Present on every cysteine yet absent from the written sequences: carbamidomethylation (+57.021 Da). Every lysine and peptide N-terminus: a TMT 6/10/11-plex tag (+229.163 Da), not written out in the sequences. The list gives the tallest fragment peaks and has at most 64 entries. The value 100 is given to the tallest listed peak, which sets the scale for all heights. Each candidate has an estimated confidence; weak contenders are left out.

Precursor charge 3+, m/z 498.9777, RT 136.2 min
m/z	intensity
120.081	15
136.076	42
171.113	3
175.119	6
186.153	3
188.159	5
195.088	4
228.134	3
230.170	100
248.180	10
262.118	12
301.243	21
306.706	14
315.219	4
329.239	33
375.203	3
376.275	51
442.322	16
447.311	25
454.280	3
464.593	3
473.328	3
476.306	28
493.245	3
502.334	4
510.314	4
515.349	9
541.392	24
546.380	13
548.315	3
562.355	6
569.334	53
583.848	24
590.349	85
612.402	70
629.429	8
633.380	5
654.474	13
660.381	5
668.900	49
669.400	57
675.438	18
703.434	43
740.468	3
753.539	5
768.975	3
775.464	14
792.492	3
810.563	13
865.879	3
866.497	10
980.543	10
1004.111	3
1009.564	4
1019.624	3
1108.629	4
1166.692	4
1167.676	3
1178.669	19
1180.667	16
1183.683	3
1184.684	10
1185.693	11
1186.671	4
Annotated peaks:
120.08  imm. F
136.08  imm. Y
228.13  internal-NL
230.17  intact tag
262.12  internal-FN
301.24  a1
306.71  y3-17^2
315.22  y3^2
329.24  b1
375.20  internal-FNL
376.28  y1
476.31  b2
510.31  y6^2
515.35  y2-17
562.36  a3
583.85  y7^2
590.35  b3
612.40  y3-17
629.43  y3
675.44  a4
703.43  b4
775.46  y4-17
792.49  y4
866.50  b5
1019.62  y6
1166.69  y7
Top candidate: VFNLYPRK
Estimated confidence: firm, 99%
Close rivals: none
Chemical formula: C66[13C]8H117N15[15N]2O15
Calculated monoisotopic mass: 1493.9124 Da
Error: -0.8 ppm
Intensity explained: 60%
Cleavages seen: 6 of 7
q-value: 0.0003
Source protein: Dihydropyrimidinase-related protein 2 (DPYSL2, Q16555)
Protein positions: 391-398
Organism: Homo sapiens
Neutral mass: 1493.911 Da
Order not shown by the fragments: P6-R7

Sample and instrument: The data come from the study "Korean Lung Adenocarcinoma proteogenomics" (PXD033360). Source organism: Homo sapiens. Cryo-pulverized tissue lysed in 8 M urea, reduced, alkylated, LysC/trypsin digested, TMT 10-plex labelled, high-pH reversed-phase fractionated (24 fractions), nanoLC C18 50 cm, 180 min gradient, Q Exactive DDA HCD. Sample details: material: lung tissue; clinical group: never-smoker lung adenocarcinoma without EGFR or ALK alteration; extract: tryptic peptides, high-pH reversed-phase fraction, global proteome; fraction: 8. For digestion, trypsin was used. Precursors were fragmented using HCD; instrument: Q Exactive.